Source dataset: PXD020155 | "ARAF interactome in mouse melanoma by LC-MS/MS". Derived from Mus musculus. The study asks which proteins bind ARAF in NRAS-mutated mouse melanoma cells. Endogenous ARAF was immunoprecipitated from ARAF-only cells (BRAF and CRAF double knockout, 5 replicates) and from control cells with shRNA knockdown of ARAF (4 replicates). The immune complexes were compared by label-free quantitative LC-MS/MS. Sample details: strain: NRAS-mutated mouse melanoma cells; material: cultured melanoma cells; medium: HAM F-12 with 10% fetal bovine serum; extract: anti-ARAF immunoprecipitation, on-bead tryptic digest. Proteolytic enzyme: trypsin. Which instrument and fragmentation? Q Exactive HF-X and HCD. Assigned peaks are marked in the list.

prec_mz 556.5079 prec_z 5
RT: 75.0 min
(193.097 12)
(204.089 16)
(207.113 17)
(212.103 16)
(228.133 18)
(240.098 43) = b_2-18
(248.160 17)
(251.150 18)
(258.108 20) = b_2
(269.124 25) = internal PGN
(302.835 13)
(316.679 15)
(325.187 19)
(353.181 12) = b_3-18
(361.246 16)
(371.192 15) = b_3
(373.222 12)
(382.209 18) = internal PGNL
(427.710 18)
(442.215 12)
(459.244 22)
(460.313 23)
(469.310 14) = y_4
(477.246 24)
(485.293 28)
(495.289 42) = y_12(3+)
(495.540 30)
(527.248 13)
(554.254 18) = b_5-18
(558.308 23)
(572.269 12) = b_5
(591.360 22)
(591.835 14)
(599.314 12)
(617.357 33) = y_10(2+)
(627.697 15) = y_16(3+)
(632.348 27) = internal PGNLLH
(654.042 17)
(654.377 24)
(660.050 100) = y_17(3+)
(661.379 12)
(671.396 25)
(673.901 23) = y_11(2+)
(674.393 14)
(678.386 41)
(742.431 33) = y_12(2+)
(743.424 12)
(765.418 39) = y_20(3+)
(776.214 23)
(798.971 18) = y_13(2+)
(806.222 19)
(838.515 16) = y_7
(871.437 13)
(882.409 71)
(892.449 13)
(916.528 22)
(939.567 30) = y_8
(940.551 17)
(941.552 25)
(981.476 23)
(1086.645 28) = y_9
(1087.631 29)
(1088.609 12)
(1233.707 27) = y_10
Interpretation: EQINSQTPGNLLHLFFTNVRPPKK
Confidence in the match: 0.99
Mods: none; Elemental formula: C126H200N36O35; Monoisotopic mass: 2777.4977 Da; Precursor mass error: +2.0 ppm; Explained intensity: 42%; Cleavages seen: 14 of 23; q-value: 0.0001; Protein match: HECT domain E3 ubiquitin protein ligase 4 (Hectd4, E9Q2E4); Protein positions: 3707-3730; Neutral mass: 2777.503 Da